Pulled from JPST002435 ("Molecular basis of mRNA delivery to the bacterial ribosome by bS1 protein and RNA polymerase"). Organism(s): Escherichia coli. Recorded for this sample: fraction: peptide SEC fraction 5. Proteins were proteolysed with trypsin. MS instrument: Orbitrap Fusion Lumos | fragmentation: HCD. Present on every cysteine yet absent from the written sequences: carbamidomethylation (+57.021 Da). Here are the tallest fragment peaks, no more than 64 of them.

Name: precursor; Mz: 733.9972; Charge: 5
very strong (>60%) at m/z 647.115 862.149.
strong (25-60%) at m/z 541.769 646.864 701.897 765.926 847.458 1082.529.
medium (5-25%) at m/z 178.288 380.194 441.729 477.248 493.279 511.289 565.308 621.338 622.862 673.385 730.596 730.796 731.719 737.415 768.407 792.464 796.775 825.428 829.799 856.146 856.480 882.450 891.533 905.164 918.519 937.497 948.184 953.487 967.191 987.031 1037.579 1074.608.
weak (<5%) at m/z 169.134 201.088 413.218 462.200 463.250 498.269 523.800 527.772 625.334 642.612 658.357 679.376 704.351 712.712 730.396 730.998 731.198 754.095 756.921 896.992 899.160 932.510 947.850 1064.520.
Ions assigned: y26+++ = 862.149, y16++ = 765.926, b10+ = 1082.529, b10++ = 541.769, y17++ = 847.458, y14++ = 701.897, b9+ = 953.487, b19++ = 987.031, b8+ = 882.450, y17+++ = 565.308, y15++ = 737.415, b5+ = 621.338, b18++ = 937.497, y21++ = 1037.579, b9++ = 477.248, y12++ = 622.862, parent-NH3^5 = 730.596, b6+ = 768.407, b8++ = 441.729, parent-NH3^5 isotope = 730.796, y29+++ isotope = 948.184, y13++ = 673.385, b7+ = 825.428, y24+++ = 796.775, b4+ = 493.279, y25+++ = 829.799, int(PVEGK) = 511.289, y27+++ = 905.164, b3+ = 380.194, y10+ = 1074.608, b21+++ = 731.719, y8+ = 918.519, b19+++ = 658.357, y16-H2O++ = 756.921, b7++ = 413.218, y4+ = 498.269, parent-H2O^5 = 730.396, y18++ = 896.992, b10-H2O+ = 1064.520, parent-NH3^5 2nd isotope = 730.998, parent-NH3^5 3rd isotope = 731.198, b20+++ = 712.712, y19++ = 932.510, y29+++ = 947.850, int(AE) = 201.088, b13++ = 704.351, b18+++ = 625.334
Putative peptide: EHLIQFGGAEPVEGKPIAVYGAGTGLGVAHLVHVDK (highly likely)
Modified residues: none | Formula: C167H261N45O48 | Cleavages seen: 23 of 35 | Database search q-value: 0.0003 | Protein match: Glucokinase (glk, P0A6V9) | Location: 114-149 | Protein's organism: Escherichia coli | Order taken from the database: E1-L3, G14-K15, P16-I17, G25-L26, G27-V28, A29-V32, H33-K36